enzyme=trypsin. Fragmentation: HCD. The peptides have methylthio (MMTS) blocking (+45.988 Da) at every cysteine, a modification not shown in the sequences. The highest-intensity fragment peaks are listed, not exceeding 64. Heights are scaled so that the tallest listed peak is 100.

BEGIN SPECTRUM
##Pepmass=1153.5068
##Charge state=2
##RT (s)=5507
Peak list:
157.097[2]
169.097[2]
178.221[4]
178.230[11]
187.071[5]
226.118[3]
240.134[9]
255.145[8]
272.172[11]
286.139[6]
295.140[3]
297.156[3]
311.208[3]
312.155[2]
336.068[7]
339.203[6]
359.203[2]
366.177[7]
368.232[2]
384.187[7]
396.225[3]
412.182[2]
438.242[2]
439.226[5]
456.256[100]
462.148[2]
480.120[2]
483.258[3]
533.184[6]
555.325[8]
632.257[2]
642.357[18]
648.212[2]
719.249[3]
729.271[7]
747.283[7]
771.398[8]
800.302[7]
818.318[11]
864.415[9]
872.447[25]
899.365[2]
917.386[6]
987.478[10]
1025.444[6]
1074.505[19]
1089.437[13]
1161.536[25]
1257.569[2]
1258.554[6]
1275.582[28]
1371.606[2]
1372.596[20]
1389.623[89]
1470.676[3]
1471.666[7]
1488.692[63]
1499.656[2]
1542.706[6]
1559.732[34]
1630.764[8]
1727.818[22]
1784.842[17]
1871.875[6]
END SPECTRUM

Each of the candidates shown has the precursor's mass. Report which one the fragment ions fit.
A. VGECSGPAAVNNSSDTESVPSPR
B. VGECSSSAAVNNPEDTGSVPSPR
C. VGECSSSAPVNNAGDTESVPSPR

Option A, VGECSGPAAVNNSSDTESVPSPR. Matching b and y ions: 24 for A, 9 for B and 12 for C.

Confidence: confident
Fragment ions: 456.256: y_4, 1389.623: y_13, 1488.692: y_14, 1559.732: y_15, 1275.582: y_12, 872.447: y_8, 1161.536: y_11, 1727.818: y_17, 1372.596: y_13-NH3, 1074.505: y_10, 642.357: y_6, 1784.842: y_18, 818.318: b_9, 272.172: y_2, 987.478: y_9, 864.415: y_17(2+), 240.134: int(PAA), 255.145: y_2-NH3, 555.325: y_5, 1630.764: y_16, 771.398: y_7, 800.302: b_9-H2O, 1471.666: y_14-NH3, 747.283: b_8, 336.068: int(GEC), 729.271: b_8-H2O, 1258.554: y_12-NH3, 286.139: b_3, 917.386: b_10, 1871.875: y_19, 339.203: int(PAAV), 1542.706: y_15-NH3, 187.071: int(GE), 439.226: y_4-NH3, 226.118: int(GPA), 297.156: int(GPAA), 1470.676: y_14-H2O, 157.097: b_2, 1257.569: y_12-H2O, 169.097: int(PA), 359.203: y_3, 438.242: y_4-H2O, 1371.606: y_13-H2O